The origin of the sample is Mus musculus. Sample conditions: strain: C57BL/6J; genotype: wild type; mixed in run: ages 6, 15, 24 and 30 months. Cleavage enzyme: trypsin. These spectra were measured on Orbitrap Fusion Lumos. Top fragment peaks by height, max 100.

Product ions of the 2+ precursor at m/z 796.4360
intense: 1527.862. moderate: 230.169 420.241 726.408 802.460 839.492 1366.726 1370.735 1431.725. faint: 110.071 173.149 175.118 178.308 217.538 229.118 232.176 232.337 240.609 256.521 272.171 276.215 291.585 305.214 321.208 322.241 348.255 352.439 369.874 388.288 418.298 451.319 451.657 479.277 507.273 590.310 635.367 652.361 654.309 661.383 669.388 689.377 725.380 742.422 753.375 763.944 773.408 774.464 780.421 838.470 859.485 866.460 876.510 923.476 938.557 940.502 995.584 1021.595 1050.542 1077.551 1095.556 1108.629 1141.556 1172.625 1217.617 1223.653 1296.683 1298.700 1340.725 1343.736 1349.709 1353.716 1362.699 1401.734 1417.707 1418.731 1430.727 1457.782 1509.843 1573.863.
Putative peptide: (+304.21)-DSM(+15.99)VLGW(+31.99)K(+304.21) (probable)
Calculated monoisotopic mass: 1590.8573 Da; Explained intensity: 40%; Bonds covered: 7 of 7; Taxon: Mus musculus; Measured neutral mass: 1590.857 Da; Stretches of unproven order: none
What each peak is: whole tag = 305.214, b1 = 420.241, y1 = 451.319, a2 = 479.277, b2 = 507.273, b3-CH4SO = 590.310, y2-NH3 = 652.361, b3 = 654.309, y2 = 669.388, b4-CH4SO = 689.377, a4 = 725.380, y3 = 726.408, b4 = 753.375, b5-CH4SO = 802.460, y4 = 839.492, b6-CH4SO = 859.485, b5 = 866.460, b6 = 923.476, y5 = 938.557, y6-CH4SO = 1021.595, b7-CH4SO = 1077.551, y7-CH4SO = 1108.629, b7 = 1141.556, y7 = 1172.625